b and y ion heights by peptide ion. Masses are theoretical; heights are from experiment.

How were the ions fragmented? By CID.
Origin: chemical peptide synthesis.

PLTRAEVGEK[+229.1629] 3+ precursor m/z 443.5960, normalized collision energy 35
211.144 | 7% b2 / 234.650 | 1% b4²⁺ / 270.169 | 1% b5²⁺ / 281.674 | 3% y3²⁺ / 312.192 | 2% b3 / 331.208 | 6% y4²⁺ / 334.690 | 16% b6²⁺ / 376.276 | 44% y1 / 384.224 | 19% b7²⁺ / 395.729 | 5% y5²⁺ /
412.735 | 14% b8²⁺ / 431.248 | 18% y6²⁺ / 468.293 | 7% b4 / 477.256 | 8% b9²⁺ / 505.318 | 20% y2 / 509.298 | 6% y7²⁺ / 539.330 | 3% b5 / 559.822 | 100% y8²⁺ / 562.340 | 38% y3 / 616.364 | 61% y9²⁺ /
661.408 | 5% y4 / 668.373 | 15% b6 / 767.441 | 9% b7 / 824.462 | 3% b8

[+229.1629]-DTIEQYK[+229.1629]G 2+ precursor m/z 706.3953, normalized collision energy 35
345.197 | 30% b1 / 433.297 | 23% y2 / 446.245 | 20% b2 / 534.300 | 3% y7²⁺ / 559.329 | 21% b3 / 596.361 | 29% y3 / 668.879 | 98% b7²⁺ / 688.371 | 100% b4 / 724.419 | 35% y4 / 816.430 | 28% b5 /
853.462 | 36% y5 / 966.546 | 20% y6 / 979.493 | 17% b6 / 1067.593 | 39% y7

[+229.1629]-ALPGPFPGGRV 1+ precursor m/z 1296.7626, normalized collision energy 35
414.291 | 35% b2 / 485.283 | 13% y5 / 511.344 | 2% b3 / 568.366 | 20% b4 / 665.418 | 2% b5 / 729.404 | 15% y7 / 786.426 | 9% y8 / 812.487 | 89% b6 / 883.478 | 91% y9 / 966.561 | 17% b8 /
996.562 | 33% y10 / 1023.582 | 22% b9 / 1179.684 | 100% b10

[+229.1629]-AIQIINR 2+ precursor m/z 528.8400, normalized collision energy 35
175.119 | 22% y1 / 289.162 | 5% y2 / 301.207 | 35% b1 / 402.246 | 9% y3 / 414.291 | 31% b2 / 515.330 | 11% y4 / 542.350 | 58% b3 / 643.389 | 32% y5 / 655.434 | 100% b4 / 756.473 | 48% y6 /
768.518 | 69% b5 / 882.561 | 55% b6

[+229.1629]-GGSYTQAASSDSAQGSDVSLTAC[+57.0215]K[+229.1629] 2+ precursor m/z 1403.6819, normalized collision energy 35
431.245 | 3% b3 / 536.306 | 13% y2 / 594.308 | 6% b4 / 607.344 | 18% y3 / 695.356 | 11% b5 / 708.391 | 17% y4 / 821.475 | 9% y5 / 823.415 | 41% b6 / 894.452 | 25% b7 / 908.507 | 35% y6 /
965.489 | 33% b8 / 1007.576 | 59% y7 / 1052.521 | 18% b9 / 1122.603 | 14% y8 / 1139.553 | 7% b10 / 1209.635 | 9% y9 / 1232.079 | 1% y22²⁺ / 1254.580 | 100% b11 / 1266.656 | 43% y10 / 1341.612 | 15% b12 /
1412.649 | 5% b13 / 1465.752 | 8% y12 / 1540.708 | 23% b14 / 1552.784 | 77% y13 / 1597.729 | 2% b15 / 1667.811 | 12% y14 / 1684.761 | 1% b16 / 1754.843 | 11% y15 / 1799.788 | 39% b17 / 1841.875 | 24% y16 /
1898.857 | 16% b18 / 1912.912 | 14% y17 / 1983.949 | 16% y18 / 1985.889 | 8% b19

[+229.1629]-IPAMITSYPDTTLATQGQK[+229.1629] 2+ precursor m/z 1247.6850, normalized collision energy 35
376.276 | 3% y1 / 504.334 | 2% y2 / 511.344 | 5% b3 / 561.356 | 11% y3 / 642.385 | 13% b4 / 755.469 | 15% b5 / 776.414 | 1% y12²⁺ / 856.516 | 11% b6 / 861.499 | 3% y6 / 926.996 | 4% y15²⁺ /
943.548 | 16% b7 / 974.583 | 4% y7 / 1076.562 | 18% y18²⁺ / 1106.612 | 20% b8 / 1176.679 | 2% y9 / 1203.665 | 2% b9 / 1291.706 | 3% y10 / 1318.691 | 1% b10 / 1388.758 | 100% y11 / 1419.739 | 1% b11 /
1551.822 | 16% y12 / 1633.871 | 2% b13 / 1638.854 | 15% y13 / 1704.908 | 2% b14 / 1739.901 | 18% y14 / 1805.956 | 1% b15 / 1852.985 | 6% y15 / 1934.014 | 3% b16 / 1984.026 | 2% y16

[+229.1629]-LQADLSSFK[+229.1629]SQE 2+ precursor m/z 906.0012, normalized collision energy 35
343.254 | 15% b1 / 471.313 | 21% b2 / 542.350 | 9% b3 / 657.377 | 100% b4 / 720.409 | 18% y4 / 724.929 | 46% b9²⁺ / 768.445 | 23% b10²⁺ / 770.461 | 20% b5 / 832.475 | 43% b11²⁺ / 857.493 | 17% b6 /
867.477 | 12% y5 / 944.525 | 7% b7 / 954.509 | 22% y6 / 1041.541 | 35% y7 / 1091.593 | 6% b8 / 1154.625 | 85% y8 / 1269.652 | 22% y9 / 1340.690 | 22% y10 / 1448.851 | 1% b9 / 1468.748 | 20% y11

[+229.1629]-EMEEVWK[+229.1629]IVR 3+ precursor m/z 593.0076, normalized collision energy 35
175.119 | 15% y1 / 274.187 | 3% y2 / 359.213 | 13% b1 / 372.768 | 4% y4²⁺ / 387.271 | 6% y3 / 465.808 | 14% y5²⁺ / 490.253 | 14% b2 / 515.342 | 100% y6²⁺ / 579.863 | 54% y7²⁺ / 619.296 | 26% b3 /
644.385 | 4% y8²⁺ / 695.876 | 89% b7²⁺ / 709.905 | 32% y9²⁺ / 744.529 | 7% y4 / 748.339 | 44% b4 / 752.418 | 88% b8²⁺ / 847.407 | 15% b5 / 930.609 | 3% y5 / 1029.677 | 3% y6 / 1033.486 | 3% b6

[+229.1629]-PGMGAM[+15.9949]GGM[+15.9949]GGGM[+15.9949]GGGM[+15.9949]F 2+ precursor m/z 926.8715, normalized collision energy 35
313.122 | 4% y2 / 370.143 | 9% y3 / 384.244 | 4% b2 / 427.165 | 4% y4 / 484.186 | 26% y5 / 515.285 | 39% b3 / 572.306 | 9% b4 / 631.221 | 13% y6 / 643.344 | 43% b5 / 688.243 | 30% y7 /
745.264 | 22% y8 / 790.379 | 87% b6 / 802.286 | 74% y9 / 847.400 | 22% b7 / 904.422 | 35% b8 / 949.321 | 13% y10 / 1006.343 | 17% y11 / 1051.457 | 100% b9 / 1063.364 | 57% y12 / 1108.479 | 26% b10 /
1165.500 | 43% b11 / 1210.400 | 30% y13 / 1222.522 | 22% b12 / 1281.437 | 9% y14 / 1338.458 | 22% y15 / 1369.557 | 83% b13 / 1426.578 | 22% b14 / 1483.600 | 26% b15 / 1540.621 | 13% b16